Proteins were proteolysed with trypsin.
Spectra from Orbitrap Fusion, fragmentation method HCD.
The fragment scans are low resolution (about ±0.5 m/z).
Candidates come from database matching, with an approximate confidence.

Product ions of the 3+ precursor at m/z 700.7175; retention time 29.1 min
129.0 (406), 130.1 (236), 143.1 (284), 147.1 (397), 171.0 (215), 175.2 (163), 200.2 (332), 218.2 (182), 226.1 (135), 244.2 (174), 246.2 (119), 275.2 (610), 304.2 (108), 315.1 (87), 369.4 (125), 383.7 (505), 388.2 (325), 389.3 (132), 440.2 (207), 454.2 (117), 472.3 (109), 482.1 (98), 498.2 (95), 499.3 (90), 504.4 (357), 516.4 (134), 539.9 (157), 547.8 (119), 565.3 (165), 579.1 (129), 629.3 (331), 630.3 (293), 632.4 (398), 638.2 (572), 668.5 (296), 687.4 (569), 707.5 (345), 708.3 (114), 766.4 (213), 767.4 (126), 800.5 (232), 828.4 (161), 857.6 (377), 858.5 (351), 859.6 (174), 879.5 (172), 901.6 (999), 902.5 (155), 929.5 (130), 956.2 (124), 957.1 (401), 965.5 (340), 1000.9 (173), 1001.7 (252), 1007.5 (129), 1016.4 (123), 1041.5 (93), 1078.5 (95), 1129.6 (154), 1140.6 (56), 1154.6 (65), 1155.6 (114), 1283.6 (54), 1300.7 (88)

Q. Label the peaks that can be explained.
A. 147.1 y1 +K, 388.2 y3 +KL, 516.4 y4 +Q, 1016.4 y8, 1129.6 y9 +L, 565.3 y9²⁺, 1300.7 y11 +NG, 707.5 y12²⁺ +I, 472.3 y12³⁺, 901.6 y16²⁺, 965.5 y17²⁺ +Q, 1000.9 y18²⁺ +A, 171.0 b2 +VA, 687.4 b7, 129.0 y1-H2O, 1283.6 y11-NH3, 143.1 a2, 800.5 y14²⁺ or b8

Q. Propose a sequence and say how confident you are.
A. VAQSDSVINGLKEENQKLK - secure, 99%

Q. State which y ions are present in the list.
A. y1, y3, y4, y8, y9, y11, y12, y16, y17 and y18.

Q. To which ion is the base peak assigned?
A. m/z 901.6 is identified as y16²⁺, representing the last 16 residues (SDSVINGLKEENQKLK), charge 2+.

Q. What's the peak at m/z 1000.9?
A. Assignment for m/z 1000.9: y18²⁺, i.e. the last 18 residues (AQSDSVINGLKEENQKLK), charge 2+.

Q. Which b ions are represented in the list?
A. b2 and b7.